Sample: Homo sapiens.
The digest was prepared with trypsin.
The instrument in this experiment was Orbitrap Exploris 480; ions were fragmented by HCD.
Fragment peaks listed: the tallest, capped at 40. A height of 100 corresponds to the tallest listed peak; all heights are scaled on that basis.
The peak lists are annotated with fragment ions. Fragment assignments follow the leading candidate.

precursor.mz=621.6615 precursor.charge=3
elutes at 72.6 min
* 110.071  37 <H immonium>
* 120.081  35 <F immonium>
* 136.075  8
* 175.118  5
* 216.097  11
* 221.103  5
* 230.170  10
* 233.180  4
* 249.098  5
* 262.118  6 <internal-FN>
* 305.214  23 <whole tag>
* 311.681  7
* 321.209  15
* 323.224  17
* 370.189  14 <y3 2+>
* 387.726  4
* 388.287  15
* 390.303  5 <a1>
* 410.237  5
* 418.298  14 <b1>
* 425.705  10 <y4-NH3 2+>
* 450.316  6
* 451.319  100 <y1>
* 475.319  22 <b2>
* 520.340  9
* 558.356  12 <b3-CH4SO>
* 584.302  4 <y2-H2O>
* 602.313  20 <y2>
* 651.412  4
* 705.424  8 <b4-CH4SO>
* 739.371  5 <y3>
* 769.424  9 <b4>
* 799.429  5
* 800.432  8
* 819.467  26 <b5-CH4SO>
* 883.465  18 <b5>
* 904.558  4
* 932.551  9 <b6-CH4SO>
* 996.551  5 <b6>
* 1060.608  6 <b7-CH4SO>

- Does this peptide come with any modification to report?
  Yes, as follows: a TMTpro tag on the N-terminus, oxidation on M3, trioxidation on C9 and a TMTpro tag on K10.

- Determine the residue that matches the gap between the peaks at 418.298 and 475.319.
  Delta = 57.021; match: glycine (G) (residue mass 57.021).

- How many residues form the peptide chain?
  10 residues.

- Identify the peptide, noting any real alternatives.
  [+304.2071]-LGM[+15.9949]FNIQHC[+47.9847]K[+304.2071] (probable, 90%)

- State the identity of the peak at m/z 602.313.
  The ion observed at m/z 602.313 is y2. It represents the last 2 residues (CK), charge 1+.

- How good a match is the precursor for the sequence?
  Since the calculated m/z is 621.6631, the error works out to -2.6 ppm.